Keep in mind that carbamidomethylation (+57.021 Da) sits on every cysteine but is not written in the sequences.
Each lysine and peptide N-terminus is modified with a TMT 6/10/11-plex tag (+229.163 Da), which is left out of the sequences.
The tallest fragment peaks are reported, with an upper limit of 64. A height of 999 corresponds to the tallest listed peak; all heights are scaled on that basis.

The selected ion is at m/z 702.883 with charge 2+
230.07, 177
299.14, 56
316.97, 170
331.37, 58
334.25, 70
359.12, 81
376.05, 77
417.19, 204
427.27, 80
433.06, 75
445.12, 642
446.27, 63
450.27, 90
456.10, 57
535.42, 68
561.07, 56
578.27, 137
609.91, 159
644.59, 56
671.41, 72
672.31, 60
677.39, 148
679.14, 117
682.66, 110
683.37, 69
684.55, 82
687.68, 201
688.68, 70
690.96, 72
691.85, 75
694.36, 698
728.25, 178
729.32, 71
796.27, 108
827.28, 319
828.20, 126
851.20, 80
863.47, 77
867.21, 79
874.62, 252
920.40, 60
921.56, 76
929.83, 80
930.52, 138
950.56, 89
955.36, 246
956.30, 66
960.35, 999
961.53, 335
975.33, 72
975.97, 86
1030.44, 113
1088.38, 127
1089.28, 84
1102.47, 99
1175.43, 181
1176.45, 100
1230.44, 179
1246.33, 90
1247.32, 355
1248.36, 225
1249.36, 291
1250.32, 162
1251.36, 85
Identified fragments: y7 (960.35), b2 (445.12), y7 M+1 (961.53), b5 (827.28), b6 (955.36), a2 (417.19), b8 (1230.44), b4 (728.25), b1 (316.97), y4 (578.27), y8 (1088.38), b5 M+1 (828.20), b7 (1102.47), y8 M+1 (1089.28), y3-17 (433.06), b4 M+1 (729.32), b6 M+1 (956.30), b2 M+1 (446.27), y4-17 (561.07)
Candidate sequences:
  SQPWVQFQR | secure
Mods: only the fixed ones
Formula: C62[13C]4H98N17[15N]O16
Calculated monoisotopic mass: 1403.7513 Da
Share of listed intensity explained: 43%
Protein: Protein FAM171A2 (Fam171a2, A2A699)
Location: 150-158
Taxon: Mus musculus
Measured neutral mass: 1403.751 Da
Residues the ladder does not order: P3-W4

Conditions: The study covers Homo sapiens and Mus musculus. Conditions of this sample: material: hippocampus; tmt channels: Ubqln2 knockout and wild type littermates mixed; method: TMT10-plex SPS-MS3, Orbitrap Fusion; fraction: 11. The digestion used trypsin. These are CID spectra. Fragments were measured at unit resolution, so match them within 0.5 m/z.